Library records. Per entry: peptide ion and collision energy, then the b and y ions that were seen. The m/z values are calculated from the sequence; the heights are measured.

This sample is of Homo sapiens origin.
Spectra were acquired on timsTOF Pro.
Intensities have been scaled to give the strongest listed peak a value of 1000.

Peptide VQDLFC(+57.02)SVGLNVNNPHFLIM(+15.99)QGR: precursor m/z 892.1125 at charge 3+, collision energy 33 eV
343.161 | 396 b3;
360.199 | 243 y3;
456.245 | 275 b4;
507.234 | 216 y4;
557.795 | 509 y9++;
603.314 | 1000 b5;
614.816 | 406 y10++;
620.318 | 365 y5;
671.838 | 478 y11++;
733.403 | 230 y6;
763.344 | 374 b6;
778.394 | 469 y13++;
834.936 | 563 y14++;
850.376 | 279 b7;
863.446 | 482 y15++;
880.471 | 41 y7;
897.933 | 338 b16++;
912.981 | 459 y16++;
949.445 | 185 b8;
956.497 | 351 y17++;
1017.530 | 194 y8;
1036.512 | 401 y18++;
1110.046 | 342 y19++;
1114.583 | 212 y9;
1166.588 | 297 y20++;
1224.102 | 207 y21++

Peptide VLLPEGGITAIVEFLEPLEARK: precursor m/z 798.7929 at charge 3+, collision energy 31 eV
326.244 | 591 b3;
374.251 | 567 y3;
421.740 | 854 y7++;
478.282 | 1000 y8++;
552.339 | 335 b5;
666.382 | 55 b7;
842.473 | 323 y7;
986.541 | 274 y18++;
1035.068 | 415 y19++;
1091.609 | 537 y20++;
1231.668 | 494 y10

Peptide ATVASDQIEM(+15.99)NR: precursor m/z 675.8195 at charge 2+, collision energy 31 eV
272.160 | 514 b3;
343.198 | 179 b4;
436.197 | 486 y3;
545.257 | 196 b6;
565.240 | 1000 y4;
673.315 | 447 b7;
678.324 | 676 y5;
786.399 | 341 b8;
806.383 | 268 y6;
915.442 | 184 b9;
921.409 | 251 y7;
1008.441 | 625 y8;
1062.477 | 123 b10;
1079.479 | 458 y9;
1178.547 | 268 y10

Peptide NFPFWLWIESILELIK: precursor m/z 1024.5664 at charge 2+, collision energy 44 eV
359.171 | 577 b3;
373.281 | 1000 y3;
506.240 | 269 b4;
692.319 | 635 b5;
728.492 | 298 y6;
805.403 | 461 b6;
815.524 | 625 y7;
944.566 | 875 y8;
1057.650 | 240 y9;
1243.730 | 510 y10;
1356.814 | 750 y11

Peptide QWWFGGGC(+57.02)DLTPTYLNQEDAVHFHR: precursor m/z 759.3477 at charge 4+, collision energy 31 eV
312.178 | 332 y2;
315.145 | 186 b2;
348.190 | 198 y5++;
441.222 | 510 y7++;
459.246 | 287 y3;
501.224 | 693 b3;
569.773 | 206 y9++;
596.305 | 536 y4;
626.794 | 258 y10++;
648.293 | 341 b4;
683.337 | 132 y11++;
705.314 | 143 b5;
762.336 | 203 b6;
764.868 | 438 y12++;
766.411 | 195 y6;
815.392 | 261 y13++;
819.357 | 244 b7;
863.918 | 1000 y14++;
881.438 | 155 y7;
914.442 | 235 y15++;
970.984 | 258 y16++;
979.388 | 169 b8;
1010.480 | 97 y8;
1094.415 | 602 b9;
1138.539 | 390 y9;
1207.499 | 115 b10;
1252.582 | 166 y10;
1308.547 | 143 b11

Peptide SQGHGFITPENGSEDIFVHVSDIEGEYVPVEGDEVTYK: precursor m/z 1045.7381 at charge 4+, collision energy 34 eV
510.292 | 375 y4;
568.777 | 840 y10++;
584.773 | 1000 b11++;
614.268 | 951 b6;
618.311 | 514 y11++;
656.799 | 681 b13++;
699.843 | 674 y12++;
721.321 | 931 b14++;
727.352 | 819 b7;
754.362 | 410 y6;
811.383 | 444 y7;
828.400 | 69 b8;
835.376 | 188 b16++;
908.910 | 944 b17++;
940.426 | 875 y8;
1039.494 | 201 y9;
1054.495 | 215 b10;
1136.547 | 792 y10;
1177.538 | 583 b22++;
1182.566 | 368 y21++;
1225.560 | 688 b12;
1235.615 | 479 y11;
1298.601 | 917 b24++;
1327.112 | 528 b25++;
1391.633 | 688 b26++

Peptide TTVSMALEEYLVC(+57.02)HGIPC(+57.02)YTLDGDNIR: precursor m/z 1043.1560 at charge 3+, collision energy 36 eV
288.203 | 599 y2;
302.171 | 475 b3;
389.203 | 1000 b4;
517.273 | 543 y4;
520.244 | 543 b5;
533.762 | 661 y9++;
574.294 | 376 y5;
591.281 | 68 b6;
662.304 | 778 y11++;
689.321 | 679 y6;
704.365 | 253 b7;
718.846 | 389 y12++;
802.405 | 167 y7;
833.407 | 376 b8;
846.392 | 691 b15++;
895.901 | 624 y15++;
902.934 | 611 b16++;
903.453 | 383 y8;
945.435 | 685 y16++;
962.450 | 543 b9;
1001.977 | 438 y17++;
1031.476 | 543 b18++;
1066.516 | 62 y9;
1083.509 | 901 y18++;
1125.513 | 611 b10;
1148.030 | 747 y19++;
1212.552 | 414 y20++;
1226.547 | 278 y10;
1238.597 | 562 b11;
1269.094 | 259 y21++;
1323.600 | 204 y11;
1370.132 | 376 y23++

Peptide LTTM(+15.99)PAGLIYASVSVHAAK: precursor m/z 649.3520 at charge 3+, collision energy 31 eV
215.139 | 935 b2;
356.211 | 815 y7++;
516.777 | 935 y10++;
560.275 | 778 b5;
573.319 | 1000 y11++;
612.346 | 759 y6;
801.417 | 935 b8;
869.484 | 444 y9;
914.502 | 333 b9;
1032.547 | 629 y10;
1145.631 | 472 y11

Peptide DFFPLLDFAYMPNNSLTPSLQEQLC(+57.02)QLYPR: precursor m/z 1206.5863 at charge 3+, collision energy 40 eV
272.172 | 1000 y2;
733.392 | 624 b6;
836.408 | 921 y6;
848.419 | 535 b7;
1129.565 | 990 y19++

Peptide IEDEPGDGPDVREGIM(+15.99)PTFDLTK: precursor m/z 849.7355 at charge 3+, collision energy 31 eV
243.134 | 464 b2;
358.161 | 485 b3;
361.245 | 686 y3;
484.742 | 478 y8++;
487.203 | 1000 b4;
584.256 | 226 b5;
640.791 | 354 b12++;
712.366 | 427 y12++;
724.388 | 164 y6;
756.305 | 321 b7;
761.900 | 266 y13++;
790.365 | 434 b15++;
813.326 | 204 b8;
821.440 | 350 y7;
863.883 | 624 b16++;
867.940 | 347 y15++;
896.451 | 299 y16++;
953.964 | 361 y17++;
968.476 | 328 y8;
982.475 | 376 y18++;
1025.406 | 445 b10;
1031.001 | 671 y19++;
1153.036 | 361 y21++;
1217.558 | 350 y22++

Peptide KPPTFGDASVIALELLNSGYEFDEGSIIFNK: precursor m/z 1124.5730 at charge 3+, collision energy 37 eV
261.156 | 678 y2;
261.158 | 288 y4++;
408.224 | 587 y3;
521.308 | 582 y4;
634.392 | 119 y5;
649.361 | 497 b13++;
713.882 | 497 b14++;
721.424 | 243 y6;
770.424 | 689 b15++;
778.446 | 559 y7;
803.375 | 1000 y14++;
826.967 | 831 b16++;
860.397 | 316 y15++;
883.988 | 458 b17++;
901.441 | 508 b9;
916.939 | 667 y16++;
927.504 | 616 b18++;
973.481 | 604 y17++;
1022.515 | 243 y9;
1037.546 | 367 b20++;
1102.068 | 582 b21++;
1175.602 | 260 b22++;
1184.631 | 418 b12;
1297.637 | 486 b24++;
1298.626 | 164 y11;
1518.711 | 373 y13